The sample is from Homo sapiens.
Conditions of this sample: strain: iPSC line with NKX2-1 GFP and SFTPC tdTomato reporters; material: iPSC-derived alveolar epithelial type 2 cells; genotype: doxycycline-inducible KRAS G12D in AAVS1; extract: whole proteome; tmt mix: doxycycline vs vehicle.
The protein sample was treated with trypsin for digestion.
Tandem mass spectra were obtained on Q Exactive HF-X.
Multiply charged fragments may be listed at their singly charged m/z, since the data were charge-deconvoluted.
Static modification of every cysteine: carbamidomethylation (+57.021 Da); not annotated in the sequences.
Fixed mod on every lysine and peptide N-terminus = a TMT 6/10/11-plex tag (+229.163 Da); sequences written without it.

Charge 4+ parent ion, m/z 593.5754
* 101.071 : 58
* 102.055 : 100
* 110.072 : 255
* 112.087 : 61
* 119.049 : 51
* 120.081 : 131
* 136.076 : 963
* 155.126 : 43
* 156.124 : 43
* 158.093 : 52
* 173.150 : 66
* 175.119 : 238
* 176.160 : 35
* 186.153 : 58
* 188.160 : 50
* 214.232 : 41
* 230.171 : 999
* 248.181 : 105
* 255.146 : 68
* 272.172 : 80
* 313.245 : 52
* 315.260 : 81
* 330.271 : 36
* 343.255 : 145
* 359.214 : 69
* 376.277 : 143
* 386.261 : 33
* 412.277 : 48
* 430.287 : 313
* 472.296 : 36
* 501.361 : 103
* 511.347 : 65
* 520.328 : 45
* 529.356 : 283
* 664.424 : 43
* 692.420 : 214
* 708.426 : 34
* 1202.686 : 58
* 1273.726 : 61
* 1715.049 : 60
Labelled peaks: 175.12 y(1)+ +R | 272.17 y(2)+ +P | 1202.69 y(8)+ | 1273.73 y(9)+ +A | 343.26 b(1)+ +I | 430.29 b(2)+ +S | 529.36 b(3)+ +V | 692.42 b(4)+ +Y | 158.09 y(1)-NH3+ | 255.15 y(2)-NH3+ | 412.28 b(2)-H2O+ | 511.35 b(3)-H2O+ | 315.26 a(1)+ | 501.36 a(3)+ | 664.42 a(4)+ | 102.06 immonium E | 110.07 immonium H | 112.09 immonium R-NH3 | 136.08 immonium Y | 230.17 whole tag
Best match: ISVYYNEASSHKYVPR
Reliability: 99%
Theoretical neutral mass: 2370.2738 Da
Matched intensity: 78%
Backbone bonds with an ion: 8 of 15
From protein: Tubulin beta-3 chain (TUBB3, Q13509)
Position in protein: 47-62
Observed mass: 2370.272 Da
Stretches of unproven order: Y5-E7, S9-V14